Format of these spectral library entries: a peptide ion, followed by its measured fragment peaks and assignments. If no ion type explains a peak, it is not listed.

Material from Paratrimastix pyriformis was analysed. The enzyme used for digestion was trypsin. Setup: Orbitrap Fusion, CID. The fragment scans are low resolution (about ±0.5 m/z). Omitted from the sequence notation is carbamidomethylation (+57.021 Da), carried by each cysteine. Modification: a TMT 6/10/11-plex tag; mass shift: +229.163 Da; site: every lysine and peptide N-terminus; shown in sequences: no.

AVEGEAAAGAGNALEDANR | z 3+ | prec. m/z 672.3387
289.19:59 (y2)
360.33:42 (y3)
393.88:120 (b6++)
400.16:23 (b2)
429.44:236 (b7++)
464.94:240 (b8++)
475.28:203 (y4)
476.23:45 (y4 13C)
493.50:444 (b9++)
529.02:332 (b10++)
544.47:59 (y11++)
557.51:132 (b11++)
604.26:190 (y5)
605.41:79 (y5 13C)
650.11:1000 (b13++)
706.71:265 (b14++ or y15-H2O++)
717.30:195 (y6)
718.37:77 (y6 13C)
771.32:201 (y7-NH3 or b15++)
786.40:70 (b6)
787.44:32 (b6 13C)
788.44:51 (y7)
789.50:24 (y7 13C)
857.54:76 (b7)
858.54:51 (b7 13C)
864.28:116 (b17++)
902.42:58 (y8)
903.51:34 (y8 13C)
928.49:95 (b8)
959.50:138 (y9)
960.52:97 (y9 13C)
985.55:33 (b9)
1056.61:45 (b10)
1057.56:28 (b10 13C)
1087.57:62 (y11)
1088.61:45 (y11 13C)
Estimated confidence: confident, 99%